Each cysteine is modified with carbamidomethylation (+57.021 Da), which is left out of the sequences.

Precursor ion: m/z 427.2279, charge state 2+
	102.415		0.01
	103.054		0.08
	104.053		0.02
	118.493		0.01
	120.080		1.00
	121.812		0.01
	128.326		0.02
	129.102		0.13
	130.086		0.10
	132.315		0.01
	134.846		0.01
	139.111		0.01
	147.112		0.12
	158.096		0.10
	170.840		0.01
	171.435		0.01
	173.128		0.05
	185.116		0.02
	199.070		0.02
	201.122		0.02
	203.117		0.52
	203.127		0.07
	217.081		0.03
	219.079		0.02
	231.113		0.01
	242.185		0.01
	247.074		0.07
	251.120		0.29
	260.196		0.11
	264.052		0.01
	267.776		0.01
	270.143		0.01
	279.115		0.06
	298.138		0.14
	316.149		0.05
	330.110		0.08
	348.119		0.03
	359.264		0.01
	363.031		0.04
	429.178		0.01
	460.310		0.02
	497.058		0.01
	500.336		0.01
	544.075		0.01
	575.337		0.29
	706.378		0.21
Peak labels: 104.053: immonium M, 120.080: immonium F, 129.102: y1-H2O, 130.086: y1-NH3, 147.112: y1, 173.128: internal TV-CO, 199.070: internal DT-H2O, 201.122: internal TV, 217.081: internal DT, 219.079: internal MD-CO, 242.185: y2-H2O, 247.074: internal MD, 251.120: a2, 260.196: y2, 279.115: b2, 298.138: internal DTV-H2O, 316.149: internal DTV, 330.110: internal MDT-H2O, 348.119: internal MDT, 359.264: y3, 460.310: y4, 575.337: y5, 706.378: y6
Possible peptides:
1. FMDTVLK	0.99
Chemical formula: C39H64N8O11S
Explained intensity: 74%
Cleavages seen: 6 of 6
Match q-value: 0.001
Protein: BMA-NID-1, isoform d (bma-nid-1, A0A0J9XW05)
Measured neutral mass: 852.441 Da

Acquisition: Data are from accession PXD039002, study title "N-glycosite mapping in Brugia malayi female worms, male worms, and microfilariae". Material from Brugia malayi was analysed. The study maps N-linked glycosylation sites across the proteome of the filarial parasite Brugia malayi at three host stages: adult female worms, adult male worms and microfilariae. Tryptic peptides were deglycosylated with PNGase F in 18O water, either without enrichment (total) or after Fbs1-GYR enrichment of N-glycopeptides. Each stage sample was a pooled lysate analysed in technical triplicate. Protease used: trypsin. The peptide ions were fragmented by HCD; the mass spectrometer was Q Exactive.